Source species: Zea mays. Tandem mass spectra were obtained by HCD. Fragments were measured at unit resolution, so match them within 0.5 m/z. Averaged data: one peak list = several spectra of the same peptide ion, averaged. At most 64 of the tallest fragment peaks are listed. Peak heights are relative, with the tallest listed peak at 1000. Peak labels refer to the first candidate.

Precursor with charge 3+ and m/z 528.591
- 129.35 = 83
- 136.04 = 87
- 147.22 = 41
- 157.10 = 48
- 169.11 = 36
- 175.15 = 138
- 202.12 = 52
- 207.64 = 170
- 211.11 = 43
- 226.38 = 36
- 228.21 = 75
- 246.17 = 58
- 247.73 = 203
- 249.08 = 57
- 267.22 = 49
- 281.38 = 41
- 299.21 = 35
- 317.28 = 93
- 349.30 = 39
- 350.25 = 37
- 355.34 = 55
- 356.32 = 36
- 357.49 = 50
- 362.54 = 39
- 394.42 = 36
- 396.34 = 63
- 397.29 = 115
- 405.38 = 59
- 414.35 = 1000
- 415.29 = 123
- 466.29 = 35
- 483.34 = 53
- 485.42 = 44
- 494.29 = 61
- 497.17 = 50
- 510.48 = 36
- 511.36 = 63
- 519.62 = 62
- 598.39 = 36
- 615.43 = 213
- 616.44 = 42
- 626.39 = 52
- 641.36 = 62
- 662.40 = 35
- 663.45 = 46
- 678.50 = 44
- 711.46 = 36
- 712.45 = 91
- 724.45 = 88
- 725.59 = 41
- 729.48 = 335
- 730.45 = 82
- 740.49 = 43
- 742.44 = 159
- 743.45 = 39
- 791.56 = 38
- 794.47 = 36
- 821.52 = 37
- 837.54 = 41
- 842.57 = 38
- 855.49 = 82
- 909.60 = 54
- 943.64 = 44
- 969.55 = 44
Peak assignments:
m/z 175.15: y1
m/z 207.64: y4 2+
m/z 246.17: y2
m/z 247.73: b4 2+
m/z 317.28: y3
m/z 396.34: y4-H2O
m/z 397.29: y4-NH3
m/z 414.35: y4
m/z 415.29: y4 iso1
m/z 485.42: b8 2+
m/z 494.29: b4
m/z 511.36: y5-NH3
m/z 598.39: y6-NH3
m/z 615.43: y6
m/z 616.44: y6 iso1
m/z 641.36: b5
m/z 711.46: y7-H2O
m/z 712.45: y7-NH3
m/z 724.45: b6-H2O
m/z 725.59: b6-H2O iso1
m/z 729.48: y7
m/z 730.45: y7 iso1
m/z 742.44: b6
m/z 743.45: b6 iso1
m/z 842.57: y8
m/z 855.49: b7
m/z 943.64: y9
m/z 969.55: b8
Sequence: VQEHM(ox)TLNSNPAAR (99%)
PTMs: oxidation on M5; Elemental formula: C64H106N22O23S; Calculated monoisotopic mass: 1582.7522 Da; Intensity explained: 68%; Bonds covered: 9 of 13